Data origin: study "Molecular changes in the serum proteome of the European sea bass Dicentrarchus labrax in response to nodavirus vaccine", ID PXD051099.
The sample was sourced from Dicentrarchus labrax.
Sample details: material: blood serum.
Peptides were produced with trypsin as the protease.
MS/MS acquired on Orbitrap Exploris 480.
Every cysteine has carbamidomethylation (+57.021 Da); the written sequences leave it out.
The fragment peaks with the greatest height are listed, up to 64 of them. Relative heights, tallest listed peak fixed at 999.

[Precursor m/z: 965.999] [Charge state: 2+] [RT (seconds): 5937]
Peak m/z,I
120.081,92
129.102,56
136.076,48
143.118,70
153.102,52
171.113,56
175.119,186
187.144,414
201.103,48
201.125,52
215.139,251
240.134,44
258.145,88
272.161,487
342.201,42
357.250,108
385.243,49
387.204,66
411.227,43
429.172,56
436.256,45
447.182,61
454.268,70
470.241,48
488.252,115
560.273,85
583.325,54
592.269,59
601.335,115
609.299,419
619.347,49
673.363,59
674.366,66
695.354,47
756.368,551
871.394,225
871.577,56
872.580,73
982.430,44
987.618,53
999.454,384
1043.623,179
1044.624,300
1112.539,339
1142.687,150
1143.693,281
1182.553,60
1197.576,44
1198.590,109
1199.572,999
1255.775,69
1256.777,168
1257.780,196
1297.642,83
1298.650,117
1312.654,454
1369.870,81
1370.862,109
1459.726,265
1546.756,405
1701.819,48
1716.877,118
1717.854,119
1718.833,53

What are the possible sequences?
TLGLSFLSLQDFPSSYR
Probability: 99%

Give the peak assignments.
m/z 120.081: imm F
m/z 136.076: imm Y
m/z 143.118: internal LG-CO
m/z 171.113: internal LG
m/z 175.119: y(1)
m/z 187.144: a(2)
m/z 201.125: internal LS
m/z 215.139: b(2)
m/z 240.134: internal GLS-H2O
m/z 258.145: internal GLS
m/z 272.161: b(3)
m/z 357.250: a(4)
m/z 385.243: b(4)
m/z 454.268: b(5)-H2O
m/z 592.269: y(5)-NH3
m/z 601.335: b(6)-H2O
m/z 609.299: y(5)
m/z 619.347: b(6)
m/z 756.368: y(6)
m/z 871.394: y(7)
m/z 982.430: y(8)-NH3
m/z 999.454: y(8)
m/z 1112.539: y(9)
m/z 1182.553: y(10)-NH3
m/z 1199.572: y(10)
m/z 1312.654: y(11)
m/z 1459.726: y(12)
m/z 1546.756: y(13)

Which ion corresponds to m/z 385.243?
Peak m/z 385.243 -> b(4): the first 4 residues (TLGL), charge 1+.

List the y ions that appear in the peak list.
y1, y5, y6, y7, y8, y9, y10, y11, y12 and y13.

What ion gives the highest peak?
The annotation at m/z 1199.572 is y(10), which stands for the last 10 residues (SLQDFPSSYR), charge 1+.